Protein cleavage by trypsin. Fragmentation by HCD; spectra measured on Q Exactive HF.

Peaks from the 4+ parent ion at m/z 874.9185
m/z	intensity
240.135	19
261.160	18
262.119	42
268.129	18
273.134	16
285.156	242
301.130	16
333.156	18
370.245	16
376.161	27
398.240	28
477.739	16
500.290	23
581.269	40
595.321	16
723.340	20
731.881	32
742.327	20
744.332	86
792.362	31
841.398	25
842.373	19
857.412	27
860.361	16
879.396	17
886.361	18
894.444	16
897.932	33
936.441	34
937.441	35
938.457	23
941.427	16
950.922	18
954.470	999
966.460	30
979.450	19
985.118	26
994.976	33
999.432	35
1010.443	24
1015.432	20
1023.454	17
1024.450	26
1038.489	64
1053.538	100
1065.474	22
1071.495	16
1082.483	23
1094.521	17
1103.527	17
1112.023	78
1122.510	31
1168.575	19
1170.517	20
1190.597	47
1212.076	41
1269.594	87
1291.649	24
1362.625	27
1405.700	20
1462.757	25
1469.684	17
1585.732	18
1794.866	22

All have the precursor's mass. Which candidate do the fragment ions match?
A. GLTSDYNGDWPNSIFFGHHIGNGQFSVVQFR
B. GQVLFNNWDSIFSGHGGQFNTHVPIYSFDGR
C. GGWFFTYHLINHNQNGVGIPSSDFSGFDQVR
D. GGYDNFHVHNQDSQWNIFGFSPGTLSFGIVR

Select B (GQVLFNNWDSIFSGHGGQFNTHVPIYSFDGR).

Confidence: 99%
Interpreted peaks: 261.160 is LF internal, 262.119 is FN internal, 268.129 is b3-NH3, 273.134 is NW-CO internal, 285.156 is b3, 301.130 is NW internal, 333.156 is GQF internal, 370.245 is a4, 376.161 is FNN internal, 398.240 is b4, 477.739 is y8(2+), 581.269 is y5, 723.340 is PIYSFD internal, 744.332 is y6, 857.412 is y7, 897.932 is y16(2+), 937.441 is y8-NH3, 954.470 is y8, 966.460 is y17(2+), 994.976 is y18(2+), 1038.489 is y19(2+), 1053.538 is y9, 1071.495 is y28(3+), 1112.023 is y20(2+), 1168.575 is y21(2+), 1190.597 is y10, 1212.076 is y22(2+), 1269.594 is y23(2+), 1291.649 is y11, 1362.625 is y24(2+), 1405.700 is y12, 1794.866 is y16